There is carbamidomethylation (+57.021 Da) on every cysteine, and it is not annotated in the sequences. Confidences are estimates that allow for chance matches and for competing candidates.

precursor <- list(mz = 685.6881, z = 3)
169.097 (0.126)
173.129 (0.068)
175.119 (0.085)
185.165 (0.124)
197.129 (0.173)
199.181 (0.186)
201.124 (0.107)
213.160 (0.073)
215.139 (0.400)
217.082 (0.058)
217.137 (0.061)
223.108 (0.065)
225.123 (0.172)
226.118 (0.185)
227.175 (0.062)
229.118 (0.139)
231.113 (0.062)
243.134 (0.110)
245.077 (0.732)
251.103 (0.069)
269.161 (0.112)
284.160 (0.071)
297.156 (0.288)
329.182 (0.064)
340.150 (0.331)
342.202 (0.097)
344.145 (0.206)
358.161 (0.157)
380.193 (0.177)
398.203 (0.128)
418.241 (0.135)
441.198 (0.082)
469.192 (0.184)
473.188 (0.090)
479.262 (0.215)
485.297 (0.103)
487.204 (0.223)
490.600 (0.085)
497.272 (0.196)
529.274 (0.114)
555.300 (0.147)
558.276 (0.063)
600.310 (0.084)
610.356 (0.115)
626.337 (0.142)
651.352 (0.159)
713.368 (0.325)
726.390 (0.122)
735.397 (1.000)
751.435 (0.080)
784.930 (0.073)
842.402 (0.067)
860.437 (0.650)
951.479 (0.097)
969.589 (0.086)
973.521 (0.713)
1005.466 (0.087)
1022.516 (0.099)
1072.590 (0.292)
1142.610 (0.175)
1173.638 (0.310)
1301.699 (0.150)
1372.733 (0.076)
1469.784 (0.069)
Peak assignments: 175.119 y1 +R, 418.241 y4 +GVS, 555.300 y5 +H, 626.337 y6 +A, 713.368 y7 +S, 860.437 y8 +F, 973.521 y9 +I, 1072.590 y10 +V, 1173.638 y11 +T, 1301.699 y13 +GA, 651.352 y13 2+, 1372.733 y14 +A, 1469.784 y15 +P, 735.397 y15 2+, 784.930 y16 2+ +V, 243.134 b2 +EL, 358.161 b3 +D, 487.204 b4 +E, 726.390 y15-H2O 2+, 225.123 b2-H2O, 340.150 b3-H2O, 469.192 b4-H2O, 215.139 a2, 169.097 internal PA, 173.129 internal TV-CO, 185.165 internal VI-CO, 197.129 internal VP, 201.124 internal TV, 213.160 internal VI, 217.082 internal DE-CO, 226.118 internal PAG, 229.118 internal LD, 245.077 internal DE, 297.156 internal PAGA, 329.182 internal GATV, 344.145 internal DEV, 398.203 internal PAGAT, 441.198 internal DEVP, 497.272 internal PAGATV
ID: ELDEVPAGATVIFSAHGVSR [0.99]
Mods: none | Formula: C90H143N25O30 | Calculated mass: 2054.0433 Da | Error: -0.4 ppm | Intensity explained: 78% | From protein: 4-hydroxy-3-methylbut-2-enyl diphosphate reductase (ispH, A0AAE6DGV6) | Residues: 68-87 | Stretches of unproven order: E1-L2, G8-A9, G17-S19

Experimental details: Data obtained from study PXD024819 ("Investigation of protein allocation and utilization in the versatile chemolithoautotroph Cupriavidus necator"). The sample comes from Cupriavidus necator H16. Sample details: strain: H16 (DSM 428); genome: GCA_000009285.2; material: whole cells; setting: chemostat steady state; medium: minimal medium, ammonium limitation (fructose carbon source); dilution rate: 0.20 per hour. The proteins had been digested by trypsin. Fragment spectra were generated by HCD and measured on Q Exactive HF.